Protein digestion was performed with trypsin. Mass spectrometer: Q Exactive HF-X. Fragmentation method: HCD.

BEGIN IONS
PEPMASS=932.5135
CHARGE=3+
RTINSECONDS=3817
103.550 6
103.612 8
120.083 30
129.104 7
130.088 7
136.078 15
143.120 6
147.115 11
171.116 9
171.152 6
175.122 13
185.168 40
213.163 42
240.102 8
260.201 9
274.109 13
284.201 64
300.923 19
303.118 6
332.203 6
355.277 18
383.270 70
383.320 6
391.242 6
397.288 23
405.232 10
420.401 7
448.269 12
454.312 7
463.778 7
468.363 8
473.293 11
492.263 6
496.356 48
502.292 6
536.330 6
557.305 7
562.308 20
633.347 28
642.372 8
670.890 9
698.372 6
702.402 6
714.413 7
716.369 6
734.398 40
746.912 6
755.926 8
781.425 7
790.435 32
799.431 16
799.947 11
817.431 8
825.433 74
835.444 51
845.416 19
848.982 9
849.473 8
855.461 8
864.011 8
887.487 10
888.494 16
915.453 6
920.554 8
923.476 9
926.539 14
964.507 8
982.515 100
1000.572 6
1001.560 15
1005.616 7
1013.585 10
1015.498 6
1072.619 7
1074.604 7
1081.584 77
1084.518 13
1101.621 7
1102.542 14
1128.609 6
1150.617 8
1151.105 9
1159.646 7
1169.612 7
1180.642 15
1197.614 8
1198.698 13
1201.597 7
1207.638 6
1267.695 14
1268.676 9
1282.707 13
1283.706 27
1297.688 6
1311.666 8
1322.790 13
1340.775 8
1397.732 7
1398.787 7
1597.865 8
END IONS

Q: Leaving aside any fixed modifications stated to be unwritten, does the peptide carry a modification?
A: No.

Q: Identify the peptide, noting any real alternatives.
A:
1) VIAVLPVKEFDESTSVVFTTANGMIK, 0.99

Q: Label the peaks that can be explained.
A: 147.115 [y1], 260.201 [y2], 391.242 [y3], 448.269 [y4], 562.308 [y5], 633.347 [y6], 734.398 [y7], 835.444 [y8], 982.515 [y9], 1081.584 [y10], 1180.642 [y11], 1267.695 [y12], 213.163 [b2], 284.201 [b3], 383.270 [b4], 496.356 [b5], 1340.775 [b12], 670.890 [b12^2], 1268.676 [b24^2], 129.104 [y1-H2O], 130.088 [y1-NH3], 817.431 [y8-H2O], 964.507 [y9-H2O], 915.453 [y17-NH3^2], 755.926 [b14-H2O^2], 1597.865 [b15-H2O], 799.431 [b15-H2O^2], 848.982 [b16-H2O^2], 849.473 [b16-NH3^2], 185.168 [a2], 355.277 [a4], 468.363 [a5], 143.120 [int AV-CO], 171.116 [int AV], 303.118 [int NGM], 397.288 [int IAVL], 716.369 [int PVKEFD], 120.083 [immonium F]

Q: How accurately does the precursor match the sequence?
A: The m/z calculates to 932.5015, so the error is +12.9 ppm.

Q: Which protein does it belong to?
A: DNA topoisomerase 4 subunit A (parC, A0A1D2L5Y2, Brochothrix thermosphacta), residues 593 to 618.